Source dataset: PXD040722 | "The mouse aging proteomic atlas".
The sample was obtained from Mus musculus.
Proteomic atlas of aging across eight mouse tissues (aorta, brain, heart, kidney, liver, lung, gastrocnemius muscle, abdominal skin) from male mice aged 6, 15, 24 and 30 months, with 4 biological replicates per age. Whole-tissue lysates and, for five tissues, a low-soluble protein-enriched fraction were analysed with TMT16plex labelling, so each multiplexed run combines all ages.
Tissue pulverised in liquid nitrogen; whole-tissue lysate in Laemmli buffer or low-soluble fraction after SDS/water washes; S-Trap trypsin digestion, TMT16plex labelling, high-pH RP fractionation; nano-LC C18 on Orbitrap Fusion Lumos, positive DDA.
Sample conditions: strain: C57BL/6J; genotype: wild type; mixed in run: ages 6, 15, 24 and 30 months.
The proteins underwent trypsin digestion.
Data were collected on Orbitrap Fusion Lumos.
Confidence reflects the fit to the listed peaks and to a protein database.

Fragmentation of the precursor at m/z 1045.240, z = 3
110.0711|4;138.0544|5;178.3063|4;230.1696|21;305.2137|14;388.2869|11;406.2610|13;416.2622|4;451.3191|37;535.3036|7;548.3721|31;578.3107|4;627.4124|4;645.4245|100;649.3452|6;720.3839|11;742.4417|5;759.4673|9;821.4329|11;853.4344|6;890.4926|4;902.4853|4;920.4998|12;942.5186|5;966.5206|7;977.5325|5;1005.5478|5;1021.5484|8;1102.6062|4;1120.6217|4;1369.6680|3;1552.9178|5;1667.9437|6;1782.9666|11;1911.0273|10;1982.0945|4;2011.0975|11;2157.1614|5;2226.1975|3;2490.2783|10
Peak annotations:
mz,ion
451.3191,y1
548.3721,y2
645.4245,y3
759.4673,y4
977.5325,y6
406.2610,b1
535.3036,b2
649.3452,b4
720.3839,b5
821.4329,b6
920.4998,b7
1021.5484,b8
1120.6217,b9
1552.9178,b10
1667.9437,b11
1782.9666,b12
1911.0273,b13
1005.5478,b14²⁺
2157.1614,b15
627.4124,y3-H2O
742.4417,y4-NH3
902.4853,b7-H2O
1102.6062,b9-H2O
2226.1975,b16-H2O
305.2137,tag ion
Putative peptide: [TMTpro]-TEGGATVTVK[TMTpro]DDQVFSMNPPK[TMTpro] (prob. 99%)
Monoisotopic mass: 3132.6947 Da | Protein: Myosin-4 (Myh4, Q5SX39) | Position in protein: 64-84 | Precursor neutral mass: 3132.698 Da | Order not fixed by the main ion series: S16-M17